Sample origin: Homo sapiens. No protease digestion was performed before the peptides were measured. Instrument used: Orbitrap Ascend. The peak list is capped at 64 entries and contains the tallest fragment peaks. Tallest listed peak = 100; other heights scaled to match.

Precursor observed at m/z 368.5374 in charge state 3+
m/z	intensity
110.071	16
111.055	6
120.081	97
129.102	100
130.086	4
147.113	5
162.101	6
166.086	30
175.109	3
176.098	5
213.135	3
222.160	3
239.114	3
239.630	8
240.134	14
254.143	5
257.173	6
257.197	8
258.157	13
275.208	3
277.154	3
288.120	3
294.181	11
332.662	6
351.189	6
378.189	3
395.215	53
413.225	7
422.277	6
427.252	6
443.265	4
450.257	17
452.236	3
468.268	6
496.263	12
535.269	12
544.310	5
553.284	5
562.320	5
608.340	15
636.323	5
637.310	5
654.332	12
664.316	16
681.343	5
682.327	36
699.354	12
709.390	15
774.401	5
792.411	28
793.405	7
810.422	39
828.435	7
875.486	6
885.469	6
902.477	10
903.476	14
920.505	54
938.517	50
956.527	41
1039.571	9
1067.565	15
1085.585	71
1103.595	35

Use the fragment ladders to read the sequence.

A neutral mass of 1102.590 Da follows from the precursor at m/z 368.5374 with charge 3+.

y ions read from the C-terminal end; the starting point is water plus a proton (19.018):
y1 166.086: +147.068 = F
y2 294.181: +128.095 = K
y3 422.277: +128.096 = K
y? 608.340: +186.063 = a gap that fits W, or A + D, or E + G (order open)
y? 709.390: +101.050 = T
Step from the last y ion to MH+: 394.21 = residues not identified by this step

With a proton (1.007) as the starting point, the b ladder from the N-terminus reads:
b2 258.157: +257.150 = a gap that fits E + K, or R + T (order open)
b3 395.215: +137.058 = H
b4 496.263: +101.048 = T
b5 553.284: +57.021 = G
b6 682.327: +129.043 = E
b7 810.422: +128.095 = K
b8 938.517: +128.095 = K
Beyond the last b ion, up to the whole peptide (MH+, less water): 147.07 = F

These singly charged ions give only part of the sequence: <gap 257.150>HTGEKKF.

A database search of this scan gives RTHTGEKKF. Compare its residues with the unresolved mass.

Gap 257.150 -> RT (257.149)
Its calculated mass is 1102.588 Da, and the precursor gives 1102.590.

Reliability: 99%
Peak assignments: 166.086 -> y1, 294.181 -> y2, 422.277 -> y3, 608.340 -> y5, 709.390 -> y6, 258.157 -> b2, 395.215 -> b3, 496.263 -> b4, 553.284 -> b5, 682.327 -> b6, 810.422 -> b7, 938.517 -> b8, 277.154 -> y2-NH3, 828.435 -> y7-H2O, 378.189 -> b3-NH3, 239.630 -> b4-H2O²⁺, 535.269 -> b5-H2O, 664.316 -> b6-H2O, 332.662 -> b6-H2O²⁺, 792.411 -> b7-H2O, 920.505 -> b8-H2O, 468.268 -> a4, 654.332 -> a6, 1103.595 -> precursor, 239.114 -> int(TH), 257.197 -> int(KK), 288.120 -> int(TGE), 443.265 -> int(GEKK), 110.071 -> H immonium, 120.081 -> F immonium